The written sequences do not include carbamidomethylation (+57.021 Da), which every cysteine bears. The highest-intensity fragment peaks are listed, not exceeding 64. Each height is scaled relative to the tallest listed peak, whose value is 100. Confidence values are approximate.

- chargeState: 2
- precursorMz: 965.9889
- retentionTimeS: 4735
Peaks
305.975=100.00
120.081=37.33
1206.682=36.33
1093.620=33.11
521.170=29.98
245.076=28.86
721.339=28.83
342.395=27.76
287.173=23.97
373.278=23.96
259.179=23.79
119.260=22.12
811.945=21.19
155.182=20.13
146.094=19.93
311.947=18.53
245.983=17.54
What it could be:
#1 EDFM(+15.99)SVLSDIEYILIK (highly likely)
Molecular formula: C88H139N17O29S
Calculated mass: 1929.9645 Da
Bonds covered: 4 of 15
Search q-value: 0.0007
From protein: Laminin subunit alpha-1 (LAMA1, P25391)
Neutral mass: 1929.963 Da
Peaks accounted for:
y3: 373.278
y9: 1093.620
y10: 1206.682
b2: 245.076
b4-H2O: 521.170
imm(F): 120.081

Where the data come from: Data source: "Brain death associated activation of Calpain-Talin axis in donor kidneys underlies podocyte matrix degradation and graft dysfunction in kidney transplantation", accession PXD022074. Derived from Homo sapiens. Sample details: run type: fraction series; material: kidney cortex biopsy, pooled; fraction: gel slice 03. enzyme=trypsin. Data were collected on Q Exactive HF.